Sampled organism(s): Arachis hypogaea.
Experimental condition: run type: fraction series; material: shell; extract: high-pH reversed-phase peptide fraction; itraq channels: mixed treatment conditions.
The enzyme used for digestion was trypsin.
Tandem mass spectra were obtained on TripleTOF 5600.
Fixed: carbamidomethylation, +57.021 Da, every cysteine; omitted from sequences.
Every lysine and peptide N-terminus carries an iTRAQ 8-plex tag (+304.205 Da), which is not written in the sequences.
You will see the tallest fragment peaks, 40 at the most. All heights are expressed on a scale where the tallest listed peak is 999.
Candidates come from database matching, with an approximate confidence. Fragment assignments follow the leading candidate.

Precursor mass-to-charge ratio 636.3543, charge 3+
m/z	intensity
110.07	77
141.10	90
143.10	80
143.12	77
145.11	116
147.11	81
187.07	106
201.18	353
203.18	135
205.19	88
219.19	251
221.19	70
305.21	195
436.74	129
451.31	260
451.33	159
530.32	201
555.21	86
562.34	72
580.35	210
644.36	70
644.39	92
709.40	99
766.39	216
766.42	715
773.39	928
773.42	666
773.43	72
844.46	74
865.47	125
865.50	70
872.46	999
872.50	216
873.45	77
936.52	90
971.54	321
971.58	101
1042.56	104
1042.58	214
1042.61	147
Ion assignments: {"y1 +K": 451.31, "y2 +E": 580.35, "y3 +E": 709.40, "y4 +G": 766.42, "y5 +V": 865.50, "y6 +A": 936.52, "b2 +PQ": 530.32, "b4 +GG": 644.36, "b5 +E": 773.42, "b6 +V": 872.46, "b7 +V": 971.54, "b8 +A": 1042.58, "y2-H2O": 562.34, "intact tag": 305.21}
What it could be:
#1 PQGGEVVAVGEEK | near certain
Formula: C69[13C]14H139N21[15N]2O27 | Calculated mass: 1906.0621 Da | Share of listed intensity explained: 51% | Bonds covered: 10 of 12 | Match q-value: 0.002 | Stretches of unproven order: P1-Q2